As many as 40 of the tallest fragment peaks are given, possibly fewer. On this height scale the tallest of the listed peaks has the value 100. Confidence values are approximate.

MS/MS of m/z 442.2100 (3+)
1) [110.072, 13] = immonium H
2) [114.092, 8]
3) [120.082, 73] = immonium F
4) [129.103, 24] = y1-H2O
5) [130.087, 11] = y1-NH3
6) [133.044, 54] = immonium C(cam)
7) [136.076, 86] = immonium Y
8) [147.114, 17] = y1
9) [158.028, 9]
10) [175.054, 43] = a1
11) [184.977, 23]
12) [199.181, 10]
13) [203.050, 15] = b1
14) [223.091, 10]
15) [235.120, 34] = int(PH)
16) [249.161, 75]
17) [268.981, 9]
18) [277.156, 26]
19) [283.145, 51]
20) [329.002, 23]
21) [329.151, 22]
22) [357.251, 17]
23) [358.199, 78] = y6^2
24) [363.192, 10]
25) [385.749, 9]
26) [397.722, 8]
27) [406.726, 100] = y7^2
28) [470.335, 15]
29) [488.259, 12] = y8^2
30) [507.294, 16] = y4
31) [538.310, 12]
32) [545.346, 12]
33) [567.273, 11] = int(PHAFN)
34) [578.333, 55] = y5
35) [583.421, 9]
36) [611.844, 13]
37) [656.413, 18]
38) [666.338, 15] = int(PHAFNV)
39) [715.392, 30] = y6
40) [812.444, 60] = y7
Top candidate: (+42.01)-C(+57.02)FYPHAFNVK, 0.90
Modified residues: acetylation on the N-terminus and carbamidomethylation on C1 | Chemical formula: C63H85N15O15S | Mass error: +0.9 ppm | Intensity explained: 66% | Protein match: Polyribonucleotide 5'-hydroxyl-kinase Clp1 (CLP1, Q92989) | Position in protein: 311-320 | Taxon: Homo sapiens | Observed mass: 1323.608 Da | Residues whose order the peaks leave open: F7-V9

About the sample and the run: Derived from Homo sapiens. Frag. method: HCD.